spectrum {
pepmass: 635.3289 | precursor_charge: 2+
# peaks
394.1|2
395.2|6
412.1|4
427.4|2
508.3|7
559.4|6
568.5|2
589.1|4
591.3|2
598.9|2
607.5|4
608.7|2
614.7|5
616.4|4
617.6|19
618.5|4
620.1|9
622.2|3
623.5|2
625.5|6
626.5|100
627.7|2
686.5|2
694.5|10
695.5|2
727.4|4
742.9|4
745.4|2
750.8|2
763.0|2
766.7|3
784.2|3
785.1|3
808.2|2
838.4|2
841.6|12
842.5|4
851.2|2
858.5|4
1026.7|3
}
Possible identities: unassigned
Precursor neutral mass: 1268.643 Da

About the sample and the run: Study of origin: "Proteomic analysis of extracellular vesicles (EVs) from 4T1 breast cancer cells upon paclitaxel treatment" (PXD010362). Sample organism: Mus musculus. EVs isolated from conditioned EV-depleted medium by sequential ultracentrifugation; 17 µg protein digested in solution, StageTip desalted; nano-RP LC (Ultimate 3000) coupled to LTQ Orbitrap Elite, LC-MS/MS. Experimental condition: strain: 4T1; material: extracellular vesicles; treatment: paclitaxel; time: 72 h; medium: EV-depleted medium with 5% FBS. Data acquired on LTQ Orbitrap Elite. Fragment tolerance: 0.5 m/z.